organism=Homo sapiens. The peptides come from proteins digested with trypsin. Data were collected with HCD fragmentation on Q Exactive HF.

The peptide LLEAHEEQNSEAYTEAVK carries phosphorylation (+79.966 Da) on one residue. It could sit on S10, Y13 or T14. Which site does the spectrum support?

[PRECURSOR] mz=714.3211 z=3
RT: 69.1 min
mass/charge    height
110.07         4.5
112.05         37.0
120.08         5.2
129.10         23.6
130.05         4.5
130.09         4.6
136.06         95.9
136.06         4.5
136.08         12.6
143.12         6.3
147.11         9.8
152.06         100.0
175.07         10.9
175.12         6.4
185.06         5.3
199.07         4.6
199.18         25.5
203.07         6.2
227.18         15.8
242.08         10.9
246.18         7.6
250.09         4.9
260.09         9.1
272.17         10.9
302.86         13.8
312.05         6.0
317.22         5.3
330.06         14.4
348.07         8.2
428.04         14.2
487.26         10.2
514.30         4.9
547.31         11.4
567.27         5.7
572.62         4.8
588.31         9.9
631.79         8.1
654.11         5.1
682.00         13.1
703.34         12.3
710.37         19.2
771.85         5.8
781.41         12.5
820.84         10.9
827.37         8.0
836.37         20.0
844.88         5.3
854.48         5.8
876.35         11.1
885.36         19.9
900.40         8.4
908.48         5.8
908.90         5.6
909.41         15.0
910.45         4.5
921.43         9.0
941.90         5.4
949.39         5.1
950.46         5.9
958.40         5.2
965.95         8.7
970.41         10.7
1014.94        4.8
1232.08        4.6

The peptide is LLEAHEEQNS[Phospho]EAYTEAVK; the site is S10. Ion evidence (y6 at 710.37, y7 at 781.41 and y8 at 910.45) fits S10, not Y13. ion(s): y5 at 547.31, y6 at 710.37 and y7 at 781.41 | fits: S10 | does not fit: T14.

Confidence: 99%
Assigned peaks:
ion	m/z
y1	147.11
y2	246.18
y3	317.22
y5	547.31
y6	710.37
y7	781.41
y8	910.45
b2	227.18
b8	950.46
y1-H2O	129.10
y1-NH3	130.09
y16-H3PO4²⁺	908.90
y16-NH3²⁺	949.39
b10-H3PO4²⁺	567.27
b11-H3PO4²⁺	631.79
a2	199.18
imm H	110.07
imm Y	136.08